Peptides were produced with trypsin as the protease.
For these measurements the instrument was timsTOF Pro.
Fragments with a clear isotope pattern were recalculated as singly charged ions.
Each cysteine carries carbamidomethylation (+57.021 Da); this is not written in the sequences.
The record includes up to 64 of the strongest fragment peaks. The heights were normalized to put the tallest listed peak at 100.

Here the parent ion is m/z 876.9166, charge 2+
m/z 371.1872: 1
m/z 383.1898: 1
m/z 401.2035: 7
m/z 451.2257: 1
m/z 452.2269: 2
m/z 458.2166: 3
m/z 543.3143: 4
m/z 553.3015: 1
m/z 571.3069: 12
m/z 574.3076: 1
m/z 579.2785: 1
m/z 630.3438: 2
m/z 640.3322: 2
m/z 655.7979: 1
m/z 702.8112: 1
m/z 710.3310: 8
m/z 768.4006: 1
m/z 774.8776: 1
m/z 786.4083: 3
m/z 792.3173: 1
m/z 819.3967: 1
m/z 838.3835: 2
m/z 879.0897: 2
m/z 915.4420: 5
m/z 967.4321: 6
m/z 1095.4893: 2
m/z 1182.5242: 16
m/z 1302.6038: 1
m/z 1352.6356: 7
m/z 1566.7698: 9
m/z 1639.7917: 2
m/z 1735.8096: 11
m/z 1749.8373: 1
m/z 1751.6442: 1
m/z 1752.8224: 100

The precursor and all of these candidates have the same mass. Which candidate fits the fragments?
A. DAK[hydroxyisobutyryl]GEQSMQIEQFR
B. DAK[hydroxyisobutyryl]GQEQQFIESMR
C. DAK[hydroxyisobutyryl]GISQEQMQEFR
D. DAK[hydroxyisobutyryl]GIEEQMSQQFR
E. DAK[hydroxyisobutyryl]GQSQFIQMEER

Answer: C
Matched b and y fragment ions: 6 for A, 5 for B, 16 for C, 7 for D and 5 for E.

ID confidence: 90%
Ions assigned: 383.1898 -> b3-H2O; 401.2035 -> b3; 451.2257 -> y3; 458.2166 -> b4; 543.3143 -> a5; 553.3015 -> b5-H2O; 571.3069 -> b5; 579.2785 -> y4; 640.3322 -> b6-H2O; 710.3310 -> y5; 768.4006 -> b7-H2O; 774.8776 -> y12-H2O^2+; 786.4083 -> b7; 819.3967 -> y13^2+; 838.3835 -> y6; 915.4420 -> b8; 967.4321 -> y7; 1095.4893 -> y8; 1182.5242 -> y9; 1302.6038 -> b11; 1352.6356 -> y11; 1566.7698 -> y12; 1752.8224 -> prec